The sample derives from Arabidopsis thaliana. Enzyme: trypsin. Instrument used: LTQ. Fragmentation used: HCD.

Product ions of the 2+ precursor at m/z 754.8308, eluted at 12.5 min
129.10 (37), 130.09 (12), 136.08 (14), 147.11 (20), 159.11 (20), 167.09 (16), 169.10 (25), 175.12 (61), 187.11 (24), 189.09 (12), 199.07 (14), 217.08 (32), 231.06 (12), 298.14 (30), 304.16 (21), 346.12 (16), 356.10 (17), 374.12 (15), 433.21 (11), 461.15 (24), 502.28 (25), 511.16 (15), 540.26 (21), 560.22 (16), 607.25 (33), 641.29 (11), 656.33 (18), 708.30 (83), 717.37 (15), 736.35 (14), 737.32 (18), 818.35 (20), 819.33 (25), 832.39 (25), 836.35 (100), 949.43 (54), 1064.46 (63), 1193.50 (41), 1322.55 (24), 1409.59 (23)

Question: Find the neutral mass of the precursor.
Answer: Multiplying (m/z − 1.00728) by 2 gives a neutral mass of 1507.647 Da.

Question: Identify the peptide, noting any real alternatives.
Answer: VSEEDIQTC[+71.0371]EER
Confidence in the match: 90%

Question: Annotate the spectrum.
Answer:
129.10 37 n/a
130.09 12 n/a
136.08 14 n/a
147.11 20 n/a
159.11 20 a2
167.09 16 n/a
169.10 25 b2-H2O
175.12 61 y1
187.11 24 b2
189.09 12 SE-CO internal
199.07 14 SE-H2O internal
217.08 32 SE internal
231.06 12 n/a
298.14 30 b3-H2O
304.16 21 y2
346.12 16 SEE internal
356.10 17 EED-H2O internal
374.12 15 EED internal
433.21 11 y3
461.15 24 SEED internal
502.28 25 n/a
511.16 15 n/a
540.26 21 n/a
560.22 16 b5
607.25 33 y4
641.29 11 n/a
656.33 18 n/a
708.30 83 y5
717.37 15 n/a
736.35 14 n/a
737.32 18 n/a
818.35 20 y6-H2O
819.33 25 y6-NH3
832.39 25 n/a
836.35 100 y6
949.43 54 y7
1064.46 63 y8
1193.50 41 y9
1322.55 24 y10
1409.59 23 y11